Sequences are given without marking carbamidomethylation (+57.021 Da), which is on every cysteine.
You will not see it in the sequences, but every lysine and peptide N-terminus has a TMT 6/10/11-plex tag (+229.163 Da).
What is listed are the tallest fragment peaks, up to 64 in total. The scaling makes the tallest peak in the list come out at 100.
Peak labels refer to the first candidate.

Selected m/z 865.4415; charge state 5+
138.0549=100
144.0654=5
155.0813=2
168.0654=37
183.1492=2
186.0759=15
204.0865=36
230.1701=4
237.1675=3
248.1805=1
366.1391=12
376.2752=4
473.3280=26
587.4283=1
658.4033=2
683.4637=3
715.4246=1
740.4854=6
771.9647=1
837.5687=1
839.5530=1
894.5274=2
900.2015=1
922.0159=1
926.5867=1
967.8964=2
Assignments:
HexNAc fragment	138.05
HexNAc fragment	144.07
internal-GP	155.08
HexNAc-2H2O	168.07
HexNAc-H2O	186.08
HexNAc	204.09
cleaved tag	230.17
y2^2	237.17
HexHexNAc	366.14
y1	376.28
y2	473.33
b1	587.43
b7^2	658.40
y4	683.46
b8^2	715.42
y5	740.49
b9^2	771.96
b3	837.57
y6	839.55
Y0^3	900.20
b12-NH3^2	922.02
y7	926.59
Y1^3	967.90
ID: KLHINHNN(HexNAc4Hex5)LTESVGPLPK isolated at M+2 (fairly high, 90%)
Modifications: an N-glycan of composition HexNAc4Hex5 on N8
Backbone bonds with an ion: 11 of 17
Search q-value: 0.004
Source protein: Lumican (LUM, P51884)
Protein positions: 120-137
Taxon: Homo sapiens
Measured neutral mass: 4322.171 Da (M+2 peak)

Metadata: Material from Homo sapiens was analysed. Sample details: run type: fraction series; material: corneal stroma tissue (surgical lenticule); clinical group: myopia; tmt channels: low myopia (3 pools) and high myopia (3 pools); fraction: fraction 14. The sample was digested using trypsin. Acquisition details: instrument Q Exactive, fragmentation HCD.